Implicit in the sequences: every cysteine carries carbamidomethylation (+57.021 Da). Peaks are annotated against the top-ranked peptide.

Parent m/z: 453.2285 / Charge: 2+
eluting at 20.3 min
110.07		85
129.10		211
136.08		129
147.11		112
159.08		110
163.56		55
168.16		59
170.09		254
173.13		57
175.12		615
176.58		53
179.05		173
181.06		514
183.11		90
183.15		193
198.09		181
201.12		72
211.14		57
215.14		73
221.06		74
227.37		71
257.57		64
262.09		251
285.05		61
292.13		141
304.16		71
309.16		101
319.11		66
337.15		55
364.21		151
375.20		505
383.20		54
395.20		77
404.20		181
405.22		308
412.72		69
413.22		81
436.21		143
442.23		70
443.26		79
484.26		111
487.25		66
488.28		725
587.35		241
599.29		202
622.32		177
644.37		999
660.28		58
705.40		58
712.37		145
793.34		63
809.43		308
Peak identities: 175.12: y1 | 198.09: b2-CH4SO | 262.09: b2 | 304.16: y2 | 319.11: b3 | 375.20: y3 | 488.28: y4 | 587.35: y5 | 644.37: y6
Best hit: NM[+15.9949]GVIAER
Certainty: 0.99
Modified residues: oxidation on M2
Elemental formula: C36H64N12O13S
From protein: Anoctamin-6 (ANO6, Q4KMQ2)
Position in protein: 889-896
Residues whose order the peaks leave open: N1-M2

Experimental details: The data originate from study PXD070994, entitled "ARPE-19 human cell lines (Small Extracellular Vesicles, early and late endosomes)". The sample was prepared from Homo sapiens. The sample: strain: ARPE-19; material: late endosomes; genotype: wild type. Digest: trypsin. Spectra were acquired on Q Exactive HF.